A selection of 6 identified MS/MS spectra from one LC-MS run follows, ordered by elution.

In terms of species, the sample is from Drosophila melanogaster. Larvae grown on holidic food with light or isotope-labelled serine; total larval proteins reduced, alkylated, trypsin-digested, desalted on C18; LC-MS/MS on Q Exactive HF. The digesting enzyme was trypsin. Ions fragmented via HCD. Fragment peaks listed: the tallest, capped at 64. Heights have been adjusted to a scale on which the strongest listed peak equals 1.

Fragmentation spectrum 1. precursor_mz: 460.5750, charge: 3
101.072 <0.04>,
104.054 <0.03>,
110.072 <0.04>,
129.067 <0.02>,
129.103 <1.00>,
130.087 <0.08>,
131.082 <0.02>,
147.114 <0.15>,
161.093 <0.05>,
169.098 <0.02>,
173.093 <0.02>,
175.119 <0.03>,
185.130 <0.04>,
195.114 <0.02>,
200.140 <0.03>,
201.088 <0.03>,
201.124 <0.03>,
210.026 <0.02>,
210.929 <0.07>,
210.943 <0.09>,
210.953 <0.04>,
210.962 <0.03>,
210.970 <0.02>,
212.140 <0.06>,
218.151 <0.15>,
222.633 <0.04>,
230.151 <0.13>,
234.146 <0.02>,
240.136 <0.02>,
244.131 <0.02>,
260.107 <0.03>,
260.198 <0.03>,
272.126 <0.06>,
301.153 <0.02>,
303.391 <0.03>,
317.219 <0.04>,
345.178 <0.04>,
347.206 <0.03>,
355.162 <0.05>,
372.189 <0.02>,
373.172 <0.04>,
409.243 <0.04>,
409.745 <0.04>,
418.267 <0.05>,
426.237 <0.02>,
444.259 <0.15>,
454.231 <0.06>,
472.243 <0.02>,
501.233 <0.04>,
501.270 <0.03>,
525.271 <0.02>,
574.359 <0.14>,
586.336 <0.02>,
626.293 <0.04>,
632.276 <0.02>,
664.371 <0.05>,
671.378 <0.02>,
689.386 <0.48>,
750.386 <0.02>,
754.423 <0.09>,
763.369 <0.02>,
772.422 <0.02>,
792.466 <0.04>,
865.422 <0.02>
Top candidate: GSASSHVPAAAPATR
Estimated probability: 0.90
Mods: none | Mass error: +5.7 ppm | Backbone bonds with an ion: 6 of 14
Annotation: 110.072 Imm-H | 175.119 y1 | 222.633 y4(2+) | 347.206 y3 | 444.259 y4 | 586.336 y6 | 626.293 b7 | 754.423 y8 | 865.422 b10

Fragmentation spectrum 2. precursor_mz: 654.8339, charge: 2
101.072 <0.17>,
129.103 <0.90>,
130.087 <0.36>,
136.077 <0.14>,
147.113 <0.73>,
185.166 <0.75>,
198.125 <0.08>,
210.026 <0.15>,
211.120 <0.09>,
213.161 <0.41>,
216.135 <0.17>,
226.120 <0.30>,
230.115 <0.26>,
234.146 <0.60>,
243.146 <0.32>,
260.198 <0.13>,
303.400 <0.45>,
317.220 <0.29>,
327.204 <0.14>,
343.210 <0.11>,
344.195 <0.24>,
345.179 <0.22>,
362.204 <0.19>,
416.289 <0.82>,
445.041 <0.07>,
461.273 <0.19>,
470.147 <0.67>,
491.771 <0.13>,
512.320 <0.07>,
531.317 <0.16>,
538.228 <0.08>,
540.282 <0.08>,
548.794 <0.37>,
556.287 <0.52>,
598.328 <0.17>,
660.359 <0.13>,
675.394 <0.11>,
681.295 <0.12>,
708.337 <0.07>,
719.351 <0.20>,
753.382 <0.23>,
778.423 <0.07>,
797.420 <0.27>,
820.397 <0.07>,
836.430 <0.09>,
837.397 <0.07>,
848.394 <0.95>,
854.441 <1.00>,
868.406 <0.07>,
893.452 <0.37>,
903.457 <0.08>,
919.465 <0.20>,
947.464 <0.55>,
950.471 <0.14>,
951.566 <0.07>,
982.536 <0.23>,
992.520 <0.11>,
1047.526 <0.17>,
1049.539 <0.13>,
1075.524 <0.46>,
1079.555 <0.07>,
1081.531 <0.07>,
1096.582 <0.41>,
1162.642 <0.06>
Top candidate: ARNVDYEVQSK
Estimated probability: 0.99
Mods: none | Mass error: +4.8 ppm | Backbone bonds with an ion: 8 of 10 | Source protein: NADH dehydrogenase [ubiquinone] 1 alpha subcomplex subunit 10, mitochondrial (ND-42, P91929) | Position in protein: 248-258
Annotation: 101.072 Imm-Q | 129.103 y1-H2O | 130.087 y1-NH3 | 136.077 Imm-Y | 147.113 y1 | 211.120 b2-NH3 | 216.135 y2-H2O | 234.146 y2 | 344.195 y3-H2O | 345.179 y3-NH3 | 362.204 y3 | 461.273 y4 | 556.287 b5 | 719.351 b6 | 753.382 y6 | 820.397 a7 | 848.394 b7 | 868.406 y7 | 919.465 a8 | 947.464 b8 | 1047.526 a9 | 1075.524 b9 | 1081.531 y9

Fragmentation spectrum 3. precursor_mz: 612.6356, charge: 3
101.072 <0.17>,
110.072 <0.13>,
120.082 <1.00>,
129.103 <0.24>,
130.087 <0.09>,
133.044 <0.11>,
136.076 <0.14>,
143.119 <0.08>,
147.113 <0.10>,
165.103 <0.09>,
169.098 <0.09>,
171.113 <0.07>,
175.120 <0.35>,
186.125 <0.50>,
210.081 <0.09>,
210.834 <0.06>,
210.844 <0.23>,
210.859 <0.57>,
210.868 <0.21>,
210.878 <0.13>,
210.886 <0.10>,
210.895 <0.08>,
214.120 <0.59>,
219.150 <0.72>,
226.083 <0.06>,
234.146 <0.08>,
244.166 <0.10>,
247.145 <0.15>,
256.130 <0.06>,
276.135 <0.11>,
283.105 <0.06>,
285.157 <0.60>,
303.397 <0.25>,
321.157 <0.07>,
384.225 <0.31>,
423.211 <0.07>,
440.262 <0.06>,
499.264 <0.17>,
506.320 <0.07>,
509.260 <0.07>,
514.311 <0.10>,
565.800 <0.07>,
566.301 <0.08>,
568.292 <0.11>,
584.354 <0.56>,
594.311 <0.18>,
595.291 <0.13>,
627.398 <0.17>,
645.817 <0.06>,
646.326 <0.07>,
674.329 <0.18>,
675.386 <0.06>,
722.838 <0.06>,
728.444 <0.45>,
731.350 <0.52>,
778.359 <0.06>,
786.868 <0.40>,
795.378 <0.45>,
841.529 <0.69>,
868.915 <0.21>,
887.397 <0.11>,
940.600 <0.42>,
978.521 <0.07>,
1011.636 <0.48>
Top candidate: VFQNGC(+57.02)LLNEESNRR
Estimated probability: 0.99
Mods: carbamidomethylation on C6 | Mass error: +5.7 ppm | Backbone bonds with an ion: 8 of 14
Annotation: 101.072 Imm-Q | 120.082 Imm-F | 133.044 Imm-C(cam) | 175.120 y1 | 219.150 a2 | 247.145 b2 | 509.260 y8(2+) | 565.800 y9(2+) | 566.301 y9(2+)+i | 645.817 y10(2+) | 674.329 y11(2+) | 722.838 y12-NH3(2+) | 731.350 y12(2+) | 786.868 y13-NH3(2+) | 795.378 y13(2+) | 868.915 y14(2+) | 887.397 y7-NH3

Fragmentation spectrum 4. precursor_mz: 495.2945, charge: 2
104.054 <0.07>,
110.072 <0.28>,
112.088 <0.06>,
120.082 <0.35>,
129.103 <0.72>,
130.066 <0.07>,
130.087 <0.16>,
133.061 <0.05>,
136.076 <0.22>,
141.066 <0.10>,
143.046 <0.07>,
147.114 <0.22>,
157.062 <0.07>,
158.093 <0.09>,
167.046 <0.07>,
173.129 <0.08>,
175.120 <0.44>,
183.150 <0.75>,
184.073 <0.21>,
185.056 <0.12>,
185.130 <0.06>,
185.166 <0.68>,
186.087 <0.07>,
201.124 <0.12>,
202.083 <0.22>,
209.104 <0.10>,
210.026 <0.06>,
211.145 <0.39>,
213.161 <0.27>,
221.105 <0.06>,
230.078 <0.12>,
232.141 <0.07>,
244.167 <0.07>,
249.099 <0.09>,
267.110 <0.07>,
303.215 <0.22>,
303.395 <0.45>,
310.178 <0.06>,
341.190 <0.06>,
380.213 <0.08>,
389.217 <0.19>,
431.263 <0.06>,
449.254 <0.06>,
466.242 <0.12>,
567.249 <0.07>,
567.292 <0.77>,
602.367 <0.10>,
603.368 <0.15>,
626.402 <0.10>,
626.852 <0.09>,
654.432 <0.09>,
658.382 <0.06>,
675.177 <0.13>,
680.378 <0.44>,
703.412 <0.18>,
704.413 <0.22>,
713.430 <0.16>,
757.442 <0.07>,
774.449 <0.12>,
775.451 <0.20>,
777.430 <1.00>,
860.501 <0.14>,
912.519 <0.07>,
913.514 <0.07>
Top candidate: VLPLTYQR
Estimated probability: 0.98
Mods: none | Mass error: +3.9 ppm | Backbone bonds with an ion: 5 of 7 | Source protein: GH15894p (cg2736, Q9W0X1) | Position in protein: 286-293
Annotation: 112.088 Imm-R-NH3 | 136.076 Imm-Y | 158.093 y1-NH3 | 175.120 y1 | 185.166 a2 | 213.161 b2 | 380.213 y6-H2O(2+) | 389.217 y6(2+) | 466.242 y3 | 567.292 y4 | 680.378 y5 | 777.430 y6

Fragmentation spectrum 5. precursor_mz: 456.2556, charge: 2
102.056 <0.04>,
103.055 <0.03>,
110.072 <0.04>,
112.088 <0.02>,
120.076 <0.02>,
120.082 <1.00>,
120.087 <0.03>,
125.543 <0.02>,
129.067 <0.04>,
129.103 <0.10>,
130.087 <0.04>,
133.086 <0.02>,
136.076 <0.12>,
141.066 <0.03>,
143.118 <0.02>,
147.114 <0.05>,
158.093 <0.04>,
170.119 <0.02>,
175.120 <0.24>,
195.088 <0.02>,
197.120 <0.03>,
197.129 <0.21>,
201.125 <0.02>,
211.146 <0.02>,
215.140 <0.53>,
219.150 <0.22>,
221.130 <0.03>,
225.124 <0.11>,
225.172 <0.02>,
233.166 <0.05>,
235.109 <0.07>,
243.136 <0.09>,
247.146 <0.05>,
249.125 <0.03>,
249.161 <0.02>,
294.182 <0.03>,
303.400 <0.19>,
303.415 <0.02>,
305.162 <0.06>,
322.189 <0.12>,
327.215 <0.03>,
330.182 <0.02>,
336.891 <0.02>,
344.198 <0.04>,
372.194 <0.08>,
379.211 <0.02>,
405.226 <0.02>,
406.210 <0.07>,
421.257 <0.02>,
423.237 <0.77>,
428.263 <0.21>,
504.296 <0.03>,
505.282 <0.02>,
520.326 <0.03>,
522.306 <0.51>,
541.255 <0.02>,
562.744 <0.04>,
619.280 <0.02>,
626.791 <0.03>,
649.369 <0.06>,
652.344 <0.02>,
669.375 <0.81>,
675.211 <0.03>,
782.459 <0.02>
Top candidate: ELFVTFR
Estimated probability: 0.99
Mods: none | Mass error: +5.9 ppm | Backbone bonds with an ion: 6 of 6
Annotation: 102.056 a1 | 112.088 Imm-R-NH3 | 120.082 Imm-F | 158.093 y1-NH3 | 175.120 y1 | 201.125 int. VT | 215.140 a2 | 219.150 int. FV-CO | 221.130 int. TF-CO | 225.124 b2-H2O | 243.136 b2 | 247.146 int. FV | 249.125 int. TF | 305.162 y2-NH3 | 322.189 y2 | 372.194 b3-H2O | 405.226 y3-H2O | 406.210 y3-NH3 | 423.237 y3 | 504.296 y4-H2O | 505.282 y4-NH3 | 522.306 y4 | 652.344 y5-NH3 | 669.375 y5 | 782.459 y6

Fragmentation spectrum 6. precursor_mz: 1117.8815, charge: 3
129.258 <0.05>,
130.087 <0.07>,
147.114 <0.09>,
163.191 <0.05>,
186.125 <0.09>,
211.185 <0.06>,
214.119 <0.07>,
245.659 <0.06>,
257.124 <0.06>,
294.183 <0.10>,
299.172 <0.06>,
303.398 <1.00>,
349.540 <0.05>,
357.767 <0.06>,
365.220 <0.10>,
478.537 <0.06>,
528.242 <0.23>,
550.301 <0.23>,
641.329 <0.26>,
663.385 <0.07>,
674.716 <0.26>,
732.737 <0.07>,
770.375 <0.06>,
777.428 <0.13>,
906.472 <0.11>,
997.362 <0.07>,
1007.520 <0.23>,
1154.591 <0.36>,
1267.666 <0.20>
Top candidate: NVDQAIEWNNEVEQGLSSAIFTENIGQAFK
Estimated probability: 0.90
Mods: none | Mass error: +5.1 ppm | Backbone bonds with an ion: 14 of 29 | Source protein: aldehyde dehydrogenase (NAD(+)) (Aldh7A1, Q8SXQ1) | Position in protein: 439-468
Annotation: 130.087 y1-NH3 | 147.114 y1 | 186.125 a2 | 214.119 b2 | 257.124 int. GQA | 294.183 y2 | 299.172 int. QGL | 365.220 y3 | 528.242 b5 | 550.301 y5 | 641.329 b6 | 663.385 y6 | 770.375 b7 | 777.428 y7 | 906.472 y8 | 1007.520 y9 | 1154.591 y10 | 1267.666 y11